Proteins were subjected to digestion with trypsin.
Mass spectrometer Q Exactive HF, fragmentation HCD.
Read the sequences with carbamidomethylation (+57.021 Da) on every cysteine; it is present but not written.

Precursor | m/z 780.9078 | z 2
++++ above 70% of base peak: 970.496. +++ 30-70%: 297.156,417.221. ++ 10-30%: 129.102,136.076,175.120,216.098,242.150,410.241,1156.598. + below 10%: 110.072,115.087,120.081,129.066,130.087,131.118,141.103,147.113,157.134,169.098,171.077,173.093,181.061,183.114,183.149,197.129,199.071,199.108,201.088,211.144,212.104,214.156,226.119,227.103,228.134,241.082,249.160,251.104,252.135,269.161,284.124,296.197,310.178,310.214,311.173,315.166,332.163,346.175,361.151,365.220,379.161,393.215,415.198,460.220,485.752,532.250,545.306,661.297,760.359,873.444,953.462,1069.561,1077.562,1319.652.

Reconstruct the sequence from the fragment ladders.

Precursor m/z 780.9078 at 2+ works out to 1559.801 Da neutral mass.

y series, reading in from the C-terminus, initial value water plus a proton (19.018):
y1 175.120: +156.102 = R
y(n) 417.221: +242.101 = possibly N + Q (order not shown)
y(n) 532.250: +115.029 = D
y(n) 661.297: +129.047 = E
y(n) 760.359: +99.062 = V
y(n) 873.444: +113.085 = L/I
y(n) 970.496: +97.052 = P
y(n) 1069.561: +99.065 = V
y(n) 1156.598: +87.037 = S
y(n) 1319.652: +163.054 = Y
From: last y ion; to: whole peptide (MH+); difference: 241.16 = possibly L/I + Q (order not shown)

The b ions, taken from the N-terminus, build up from a proton (1.007):
b(n) 129.066: +128.059 = possibly Q, or A + G (order not shown)
b(n) 242.150: +113.084 = L/I

Partial sequence: [128.059 Da]LYSVPLVED[242.101 Da]R. L = Leu or Ile.

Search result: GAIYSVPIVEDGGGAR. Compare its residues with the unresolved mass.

128.059 = GA (calculated 128.059)
242.101 = GGGA (calculated 242.102)
Whole peptide: calculated 1559.794 Da, measured 1559.801.

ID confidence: 99%
Ion assignments: 129.07 b2 | 136.08 imm Y | 175.12 y1 | 183.15 internal-PI-CO | 197.13 internal-VP | 211.14 internal-PI | 214.16 a3 | 242.15 b3 | 251.10 internal-YS | 310.21 internal-VPI | 417.22 y5 | 485.75 y10^2 | 532.25 y6 | 661.30 y7 | 760.36 y8 | 873.44 y9 | 953.46 y10-NH3 | 970.50 y10 | 1069.56 y11 | 1156.60 y12 | 1319.65 y13